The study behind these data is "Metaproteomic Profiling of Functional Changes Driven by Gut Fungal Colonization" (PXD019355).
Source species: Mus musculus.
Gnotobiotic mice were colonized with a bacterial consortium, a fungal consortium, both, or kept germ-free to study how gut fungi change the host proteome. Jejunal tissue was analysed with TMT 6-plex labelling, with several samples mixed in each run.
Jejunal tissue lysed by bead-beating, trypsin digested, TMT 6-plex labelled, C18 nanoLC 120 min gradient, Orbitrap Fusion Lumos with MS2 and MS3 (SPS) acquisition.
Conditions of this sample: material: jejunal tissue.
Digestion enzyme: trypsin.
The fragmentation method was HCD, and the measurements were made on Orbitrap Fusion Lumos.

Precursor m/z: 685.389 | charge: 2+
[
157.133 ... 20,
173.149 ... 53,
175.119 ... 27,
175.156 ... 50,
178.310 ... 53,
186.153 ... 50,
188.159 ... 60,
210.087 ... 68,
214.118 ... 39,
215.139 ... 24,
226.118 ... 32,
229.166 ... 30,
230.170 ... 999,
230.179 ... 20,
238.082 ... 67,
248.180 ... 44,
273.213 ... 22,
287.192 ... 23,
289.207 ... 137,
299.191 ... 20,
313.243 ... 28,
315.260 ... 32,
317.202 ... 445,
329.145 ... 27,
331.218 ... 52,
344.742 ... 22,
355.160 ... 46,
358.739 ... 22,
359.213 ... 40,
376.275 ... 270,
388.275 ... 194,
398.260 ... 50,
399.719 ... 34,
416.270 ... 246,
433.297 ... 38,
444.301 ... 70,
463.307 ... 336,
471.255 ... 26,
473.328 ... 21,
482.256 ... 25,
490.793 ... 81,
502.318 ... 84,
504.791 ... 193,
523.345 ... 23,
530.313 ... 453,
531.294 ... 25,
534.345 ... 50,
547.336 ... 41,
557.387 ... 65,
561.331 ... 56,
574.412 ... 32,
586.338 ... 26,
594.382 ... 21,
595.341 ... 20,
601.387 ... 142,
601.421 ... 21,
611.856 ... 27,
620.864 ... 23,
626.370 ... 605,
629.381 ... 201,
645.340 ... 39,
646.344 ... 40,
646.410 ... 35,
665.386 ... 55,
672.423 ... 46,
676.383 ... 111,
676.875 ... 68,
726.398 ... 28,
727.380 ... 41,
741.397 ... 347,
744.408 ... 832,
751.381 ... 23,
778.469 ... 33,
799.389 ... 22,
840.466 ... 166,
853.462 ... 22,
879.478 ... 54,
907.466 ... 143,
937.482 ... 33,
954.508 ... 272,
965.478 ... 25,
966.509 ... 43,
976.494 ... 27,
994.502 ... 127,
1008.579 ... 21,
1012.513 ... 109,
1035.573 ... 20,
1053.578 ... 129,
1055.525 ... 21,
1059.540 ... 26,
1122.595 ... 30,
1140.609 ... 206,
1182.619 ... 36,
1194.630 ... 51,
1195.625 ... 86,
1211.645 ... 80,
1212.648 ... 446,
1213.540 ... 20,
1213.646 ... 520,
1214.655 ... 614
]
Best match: (tmt)-SVNVDYSK(tmt)
Posterior probability: 0.99
Modifications: a TMT 6/10/11-plex tag on the N-terminus and a TMT 6/10/11-plex tag on K8
Share of listed intensity explained: 60%
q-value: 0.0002
Source protein: Cytochrome c oxidase subunit NDUFA4 (Ndufa4, Q62425)
Position in protein: 67-74
Taxon: Mus musculus
Order taken from the database: none
Interpreted peaks:
376.275 → y1
463.307 → y2
626.370 → y3
741.397 → y4
840.466 → y5
954.508 → y6
1053.578 → y7
317.202 → b1
416.270 → b2
530.313 → b3
629.381 → b4
744.408 → b5
907.466 → b6
994.502 → b7
937.482 → y6-NH3
1035.573 → y7-H2O
398.260 → b2-H2O
726.398 → b5-H2O
727.380 → b5-NH3
976.494 → b7-H2O
289.207 → a1
388.275 → a2
502.318 → a3
601.387 → a4
879.478 → a6
966.509 → a7
676.383 → parent-H2O 2+
676.875 → parent-NH3 2+
214.118 → internal VN
329.145 → internal NVD
230.170 → tag ion